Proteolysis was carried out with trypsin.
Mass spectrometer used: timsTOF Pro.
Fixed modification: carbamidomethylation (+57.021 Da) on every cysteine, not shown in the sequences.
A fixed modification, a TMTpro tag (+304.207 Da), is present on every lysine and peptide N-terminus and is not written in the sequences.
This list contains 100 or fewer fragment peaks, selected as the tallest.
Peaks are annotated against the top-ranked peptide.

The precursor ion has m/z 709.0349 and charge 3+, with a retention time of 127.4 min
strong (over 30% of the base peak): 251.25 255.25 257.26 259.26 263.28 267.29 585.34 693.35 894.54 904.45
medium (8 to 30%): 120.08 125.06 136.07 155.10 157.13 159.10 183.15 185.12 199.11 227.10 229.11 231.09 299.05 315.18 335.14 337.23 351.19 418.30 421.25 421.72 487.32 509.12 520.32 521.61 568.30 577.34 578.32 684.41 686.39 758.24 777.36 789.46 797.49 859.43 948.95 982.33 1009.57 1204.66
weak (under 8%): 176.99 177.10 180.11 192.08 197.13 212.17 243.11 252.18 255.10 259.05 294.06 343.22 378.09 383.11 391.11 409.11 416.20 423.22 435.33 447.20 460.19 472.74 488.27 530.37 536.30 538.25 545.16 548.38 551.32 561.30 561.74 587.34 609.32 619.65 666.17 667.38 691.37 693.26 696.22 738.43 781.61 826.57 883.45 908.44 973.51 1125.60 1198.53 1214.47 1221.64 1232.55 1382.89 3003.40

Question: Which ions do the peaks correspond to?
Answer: y5 at 585.34; y6 at 684.41; y7 at 797.49; y8 at 894.54; y9 at 1009.57; y11 at 1221.64; b1 at 418.30; b2 at 578.32; b3 at 693.35; b5 at 904.45; y5-NH3 at 568.30; y6-NH3 at 667.38; int PDDPL at 538.25

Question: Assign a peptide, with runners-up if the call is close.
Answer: LCDPNPDDPLVPEIAR
Posterior probability: 99%

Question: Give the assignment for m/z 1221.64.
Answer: The ion at m/z 1221.64 is y11, corresponding to the last 11 residues (PDDPLVPEIAR), charge 1+.

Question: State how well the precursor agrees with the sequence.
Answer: m/z (calc) = 709.0355; error = -0.8 ppm.

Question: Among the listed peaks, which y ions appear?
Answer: y5, y6, y7, y8, y9 and y11.

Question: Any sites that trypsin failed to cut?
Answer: No site was missed.